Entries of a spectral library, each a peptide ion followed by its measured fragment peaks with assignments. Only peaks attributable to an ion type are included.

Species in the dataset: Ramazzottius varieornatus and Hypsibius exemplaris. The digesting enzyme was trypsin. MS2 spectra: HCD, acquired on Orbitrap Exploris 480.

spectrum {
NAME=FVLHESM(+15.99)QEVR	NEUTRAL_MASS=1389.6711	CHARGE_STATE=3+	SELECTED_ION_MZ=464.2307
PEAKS
175.119 (rel. 227) y1
219.149 (rel. 999) a2
223.156 (rel. 105) int(LH-CO)
239.114 (rel. 54) int(HE-CO)
247.144 (rel. 189) b2
251.151 (rel. 639) int(LH)
267.109 (rel. 179) int(HE)
274.188 (rel. 506) y2
348.181 (rel. 54) b6-H2O++
350.219 (rel. 111) int(VLH)
380.194 (rel. 167) int(LHE)
385.215 (rel. 61) y3-H2O
403.229 (rel. 203) y3
484.233 (rel. 358) y8-CH4SO++
507.721 (rel. 123) y8-NH3++
514.265 (rel. 176) y4-NH3
516.232 (rel. 621) y8++
531.287 (rel. 292) y4
540.777 (rel. 120) y9-CH4SO++
564.263 (rel. 89) y9-NH3++
572.774 (rel. 315) y9++
590.306 (rel. 50) y10-CH4SO++
622.310 (rel. 93) y10++
765.355 (rel. 233) y6
830.394 (rel. 390) y7-CH4SO
894.394 (rel. 466) y7
1031.466 (rel. 61) y8
}
Confidence: very high, 99%